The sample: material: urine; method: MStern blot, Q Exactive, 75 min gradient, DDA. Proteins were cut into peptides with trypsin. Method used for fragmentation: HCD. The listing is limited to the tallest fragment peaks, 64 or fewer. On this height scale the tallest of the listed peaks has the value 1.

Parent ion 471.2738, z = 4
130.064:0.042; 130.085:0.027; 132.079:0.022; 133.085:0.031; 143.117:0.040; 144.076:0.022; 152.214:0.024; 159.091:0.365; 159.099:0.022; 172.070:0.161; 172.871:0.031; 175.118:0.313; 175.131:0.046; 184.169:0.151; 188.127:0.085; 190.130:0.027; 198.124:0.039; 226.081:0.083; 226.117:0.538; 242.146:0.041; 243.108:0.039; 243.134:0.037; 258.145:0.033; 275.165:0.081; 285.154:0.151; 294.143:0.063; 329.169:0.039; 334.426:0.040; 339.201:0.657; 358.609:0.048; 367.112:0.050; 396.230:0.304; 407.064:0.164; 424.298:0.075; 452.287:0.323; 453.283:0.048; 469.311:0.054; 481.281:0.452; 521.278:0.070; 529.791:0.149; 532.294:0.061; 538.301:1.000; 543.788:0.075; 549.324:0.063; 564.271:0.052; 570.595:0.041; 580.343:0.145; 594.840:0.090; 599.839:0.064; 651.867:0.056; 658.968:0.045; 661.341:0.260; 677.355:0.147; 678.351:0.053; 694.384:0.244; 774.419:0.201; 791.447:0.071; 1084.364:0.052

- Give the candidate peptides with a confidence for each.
  PQLLQNINGIIEAFRR
Probability correct: 99%

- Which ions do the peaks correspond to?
  175.118 y1 | 549.324 y4 | 275.165 y4(2+) | 791.447 y6 | 396.230 y6(2+) | 481.281 y8(2+) | 538.301 y9(2+) | 594.840 y10(2+) | 651.867 y11(2+) | 226.117 b2 | 339.201 b3 | 452.287 b4 | 580.343 b5 | 694.384 b6 | 532.294 y4-NH3 | 661.341 y5-NH3 | 774.419 y6-NH3 | 529.791 y9-NH3(2+) | 677.355 b6-NH3 | 198.124 a2 | 144.076 int(NG-CO) | 172.070 int(NG) | 242.146 int(QL) | 243.108 int(QN) | 243.134 int(IE) | 285.154 int(ING)